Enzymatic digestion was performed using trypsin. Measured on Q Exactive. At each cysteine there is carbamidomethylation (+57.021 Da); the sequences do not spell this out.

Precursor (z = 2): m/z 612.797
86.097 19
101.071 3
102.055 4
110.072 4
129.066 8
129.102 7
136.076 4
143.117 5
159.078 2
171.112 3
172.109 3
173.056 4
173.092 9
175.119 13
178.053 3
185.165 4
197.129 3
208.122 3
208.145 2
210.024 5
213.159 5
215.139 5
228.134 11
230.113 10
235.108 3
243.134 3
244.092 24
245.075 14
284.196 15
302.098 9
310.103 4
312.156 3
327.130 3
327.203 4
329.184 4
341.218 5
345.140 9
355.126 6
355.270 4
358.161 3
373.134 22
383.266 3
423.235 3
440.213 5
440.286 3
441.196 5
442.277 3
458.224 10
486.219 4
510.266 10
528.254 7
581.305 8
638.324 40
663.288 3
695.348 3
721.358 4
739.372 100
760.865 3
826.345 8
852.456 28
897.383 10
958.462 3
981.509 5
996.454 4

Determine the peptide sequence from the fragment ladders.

A neutral mass of 1223.579 Da follows from the precursor at m/z 612.797 with charge 2+.

The y-ion series, read from the C-terminus, with a start of 19.018 (water plus a proton):
y1 175.119: +156.101 = R
y3 423.235: +248.116 = a gap that may be F + T (this step gives no order)
y4 510.266: +87.031 = S
y5 581.305: +71.039 = A
y6 638.324: +57.019 = G
y7 739.372: +101.048 = T
y8 852.456: +113.084 = L/I
The gap from the last y ion to the whole peptide (MH+) is 372.13, which corresponds to residues left unassigned

For the b series, read from the N-terminus and start from a proton (1.007):
b(n) 129.066: +128.059 = a gap that may be Q, or A + G (this step gives no order)
b(n) 244.092: +115.026 = D
b(n) 373.134: +129.042 = E
b(n) 486.219: +113.085 = L/I

That gives [128.059]DELTGAS[248.116]R; these steps do not settle the rest. Each L may be isoleucine.

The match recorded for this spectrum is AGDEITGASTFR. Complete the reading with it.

- AG: calculated 128.059, observed 128.059
- TF: calculated 248.116, observed 248.116
The whole peptide comes to 1223.578 Da, against 1223.579 measured.

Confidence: 0.99
Peak identities:
86.097	immonium L/I
101.071	a2
102.055	immonium E
129.066	b2
159.078	int(TG)
173.056	int(GD)
175.119	y1
197.129	int(IT-H2O)
215.139	int(IT)
230.113	int(TGA)
243.134	int(EI)
244.092	b3
245.075	int(DE)
302.098	int(GDE)
345.140	a4
355.126	b4-H2O
358.161	int(DEI)
373.134	b4
423.235	y3
458.224	a5
486.219	b5
510.266	y4
581.305	y5
638.324	y6
721.358	y7-H2O
739.372	y7
852.456	y8
Looks chimeric with: LNVAYNCVDR, 2+, precursor 612.30. Ions: b2 228.134, b3 327.203, y5 663.288, y6 826.345, y7 897.383, y8 996.454